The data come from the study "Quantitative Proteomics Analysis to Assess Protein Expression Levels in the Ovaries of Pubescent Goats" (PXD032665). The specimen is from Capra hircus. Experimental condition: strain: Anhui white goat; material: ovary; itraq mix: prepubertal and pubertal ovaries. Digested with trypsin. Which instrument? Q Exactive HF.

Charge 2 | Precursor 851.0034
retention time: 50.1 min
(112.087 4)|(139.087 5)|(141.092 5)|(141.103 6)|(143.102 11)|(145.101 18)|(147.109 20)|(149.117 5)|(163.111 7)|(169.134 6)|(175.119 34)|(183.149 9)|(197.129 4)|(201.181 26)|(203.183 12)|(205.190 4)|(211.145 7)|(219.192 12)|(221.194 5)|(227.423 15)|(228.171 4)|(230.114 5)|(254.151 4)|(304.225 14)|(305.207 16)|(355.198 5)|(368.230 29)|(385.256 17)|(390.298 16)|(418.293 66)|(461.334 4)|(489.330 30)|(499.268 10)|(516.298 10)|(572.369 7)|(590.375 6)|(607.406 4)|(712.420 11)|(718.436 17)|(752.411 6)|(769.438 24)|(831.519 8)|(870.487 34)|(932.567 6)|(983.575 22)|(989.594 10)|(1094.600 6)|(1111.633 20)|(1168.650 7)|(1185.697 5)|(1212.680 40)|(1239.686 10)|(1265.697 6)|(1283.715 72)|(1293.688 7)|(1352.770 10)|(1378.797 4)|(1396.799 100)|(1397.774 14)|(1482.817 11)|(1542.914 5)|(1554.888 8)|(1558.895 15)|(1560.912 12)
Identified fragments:
175.119  y1 +R
385.256  y3 +PI
516.298  y4 +M
712.420  y6 +PV
769.438  y7 +G
870.487  y8 +T
983.575  y9 +L
1111.633  y10 +Q
1212.680  y11 +T
1283.715  y12 +A
418.293  b1 +[+304.2054]-L
489.330  b2 +A
590.375  b3 +T
718.436  b4 +Q
831.519  b5 +L
932.567  b6 +T
989.594  b7 +G
1185.697  b9 +PV
368.230  y3-NH3
499.268  y4-NH3
752.411  y7-NH3
1094.600  y10-NH3
1265.697  y12-H2O
572.369  b3-H2O
1396.799  b11-NH3
390.298  a1
461.334  a2
169.134  internal PV-CO
183.149  internal PI-CO
197.129  internal PV
211.145  internal PI
230.114  internal TQ
254.151  internal GPV
355.198  internal TGPV
112.087  immonium R-NH3
Likeliest peptide: [+304.2054]-LATQLTGPVMPIR (prob. 99%)
Modified residues: an iTRAQ 8-plex tag on the N-terminus | Chemical formula: C69[13C]7H133N20[15N]O20S | Theoretical neutral mass: 1699.9962 Da | Precursor mass error: -2.3 ppm | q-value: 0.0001 | Precursor neutral mass: 1699.992 Da | Residues the ladder does not order: P8-V9, P11-I12